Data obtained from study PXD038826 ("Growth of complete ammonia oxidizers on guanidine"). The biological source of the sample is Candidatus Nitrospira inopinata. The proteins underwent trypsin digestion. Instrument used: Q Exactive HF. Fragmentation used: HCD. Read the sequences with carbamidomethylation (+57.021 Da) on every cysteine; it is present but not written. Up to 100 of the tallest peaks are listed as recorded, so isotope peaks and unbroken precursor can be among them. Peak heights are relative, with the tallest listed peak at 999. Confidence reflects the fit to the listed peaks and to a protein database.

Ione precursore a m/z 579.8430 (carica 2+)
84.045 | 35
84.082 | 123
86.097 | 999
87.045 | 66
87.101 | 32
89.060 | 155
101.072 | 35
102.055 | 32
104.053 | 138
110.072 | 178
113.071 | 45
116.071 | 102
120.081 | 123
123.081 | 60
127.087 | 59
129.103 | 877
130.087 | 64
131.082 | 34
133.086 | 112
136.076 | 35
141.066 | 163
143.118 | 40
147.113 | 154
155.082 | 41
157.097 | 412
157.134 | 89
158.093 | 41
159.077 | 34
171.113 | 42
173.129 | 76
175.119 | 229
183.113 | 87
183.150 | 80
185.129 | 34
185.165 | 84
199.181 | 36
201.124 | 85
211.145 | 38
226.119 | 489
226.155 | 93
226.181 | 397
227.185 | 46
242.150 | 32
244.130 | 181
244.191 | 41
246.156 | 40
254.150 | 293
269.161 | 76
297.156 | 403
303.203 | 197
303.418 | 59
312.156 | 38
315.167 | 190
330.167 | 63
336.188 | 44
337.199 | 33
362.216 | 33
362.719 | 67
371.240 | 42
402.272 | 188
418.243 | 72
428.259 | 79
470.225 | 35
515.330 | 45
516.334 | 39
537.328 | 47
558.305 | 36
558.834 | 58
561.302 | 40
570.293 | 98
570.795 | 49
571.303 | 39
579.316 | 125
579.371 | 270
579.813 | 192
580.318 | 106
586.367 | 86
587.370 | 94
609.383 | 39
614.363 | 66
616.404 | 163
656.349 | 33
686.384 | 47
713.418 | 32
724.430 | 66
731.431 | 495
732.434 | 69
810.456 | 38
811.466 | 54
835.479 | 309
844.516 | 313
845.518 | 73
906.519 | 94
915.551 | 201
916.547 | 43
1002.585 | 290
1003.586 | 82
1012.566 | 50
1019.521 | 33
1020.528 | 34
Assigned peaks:
| m/z | ion |
|---|---|
| 147.11 | y_1+ +K |
| 303.20 | y_3+ +GV |
| 402.27 | y_4+ +V |
| 616.40 | y_6+ +TI |
| 731.43 | y_7+ +D |
| 844.52 | y_8+ +I |
| 915.55 | y_9+ +A |
| 1002.59 | y_10+ +S |
| 157.10 | b_1+ +[Carbamyl]-L |
| 244.13 | b_2+ +S |
| 315.17 | b_3+ +A |
| 1012.57 | b_10+ |
| 130.09 | y_1-NH3+ |
| 713.42 | y_7-H2O+ |
| 226.12 | b_2-H2O+ |
| 297.16 | b_3-H2O+ |
| 129.10 | a_1+ |
| 131.08 | internal SA-CO |
| 141.07 | internal SA-H2O |
| 157.13 | internal AI-CO |
| 159.08 | internal SA |
| 185.13 | internal AI |
| 312.16 | internal IDT-H2O |
| 330.17 | internal IDT |
| 84.08 | K-NH3 immonium |
| 86.10 | L/I immonium |
| 87.10 | L/I immonium isotope |
| 732.43 | y_7+ isotope |
| 845.52 | y_8+ isotope |
| 916.55 | y_9+ isotope |
| 1003.59 | y_10+ isotope |
Plausible peptides:
* [Carbamyl]-LSAIDTIVGVK	90%
Chemical formula: C51H91N13O17
Calculated mass: 1157.6656 Da
Bond coverage: 8 of 10
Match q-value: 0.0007
Organism: Candidatus Nitrospira
Order not fixed by the main ion series: T6-I7, G9-V10